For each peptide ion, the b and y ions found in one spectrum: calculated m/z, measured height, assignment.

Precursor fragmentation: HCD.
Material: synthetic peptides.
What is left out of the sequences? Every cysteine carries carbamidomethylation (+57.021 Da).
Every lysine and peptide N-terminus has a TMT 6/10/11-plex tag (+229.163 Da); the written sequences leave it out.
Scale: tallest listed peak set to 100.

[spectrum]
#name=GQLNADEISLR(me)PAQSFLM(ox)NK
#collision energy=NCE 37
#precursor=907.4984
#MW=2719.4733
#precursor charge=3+
m/z;Rel. Int.;Ion
287.192;36;b1
376.276;44;y1
415.250;76;b2
490.319;46;y2
528.334;41;b3
640.847;7;y9²⁺
642.377;42;b4
713.414;24;b5
720.904;24;b11²⁺
750.438;8;y4
828.441;100;b6
897.507;14;y5
912.494;11;b15²⁺
947.027;15;y14²⁺
957.484;69;b7
986.029;12;b16²⁺
1042.571;24;b17²⁺
1070.568;32;b8
1157.600;23;b9
1270.684;17;b10
1280.687;15;y9

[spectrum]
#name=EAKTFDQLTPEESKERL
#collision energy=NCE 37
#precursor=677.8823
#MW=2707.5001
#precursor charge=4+
m/z;Rel. Int.;Ion
288.203;14;y2
359.213;10;b1
394.258;14;b3²⁺
431.271;19;y5²⁺
444.781;14;b4²⁺
495.793;24;y6²⁺
518.316;14;b5²⁺
575.829;100;b6²⁺
608.840;24;y8²⁺
639.858;57;b7²⁺
659.364;14;y9²⁺
696.400;24;b8²⁺
715.906;5;y10²⁺
746.924;19;b9²⁺
779.936;19;y11²⁺
784.105;5;y16³⁺
807.775;10;b15³⁺
837.449;10;y12²⁺
1216.673;14;y8

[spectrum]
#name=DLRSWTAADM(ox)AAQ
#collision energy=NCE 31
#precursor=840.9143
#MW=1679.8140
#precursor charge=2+
m/z;Rel. Int.;Ion
147.076;21;y1
218.114;14;y2
289.151;2;y3
345.197;18;b1
436.186;1;y4
458.281;2;b2
494.774;2;b6²⁺
530.293;3;b7²⁺
565.811;5;b8²⁺
614.382;2;b3
623.325;100;b9²⁺
696.843;30;b10²⁺
732.361;36;b11²⁺
767.880;43;b12²⁺
887.494;2;b5
988.541;2;b6
1059.578;2;b7
1130.616;3;b8
1245.642;10;b9
1336.631;3;y12
1463.715;1;b11

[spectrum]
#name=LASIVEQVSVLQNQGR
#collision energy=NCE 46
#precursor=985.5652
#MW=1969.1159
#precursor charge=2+
m/z;Rel. Int.;Ion
175.119;29;y1
232.140;10;y2
343.254;83;b1
360.199;10;y3
414.291;70;b2
474.242;11;y4
501.323;100;b3
602.300;6;y5
614.407;56;b4
713.476;38;b5
715.385;7;y6
814.453;4;y7
842.518;25;b6
901.485;7;y8
970.577;13;b7
1000.553;3;y9
1069.646;3;b8
1128.612;5;y10
1156.677;1;b9
1257.655;3;y11
1356.723;3;y12
1627.876;1;y15

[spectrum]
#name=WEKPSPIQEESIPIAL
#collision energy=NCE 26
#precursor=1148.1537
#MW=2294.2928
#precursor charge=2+
m/z;Rel. Int.;Ion
413.276;30;y4
526.360;2;y5
545.292;2;b2
712.919;2;b8²⁺
777.440;3;b9²⁺
841.961;8;b10²⁺
871.477;1;y8
885.477;34;b11²⁺
902.550;4;b3
942.019;100;b12²⁺
990.546;5;b13²⁺
1047.088;23;b14²⁺
1082.606;15;b15²⁺
1086.635;1;b5
1296.772;1;b7
1883.031;5;b12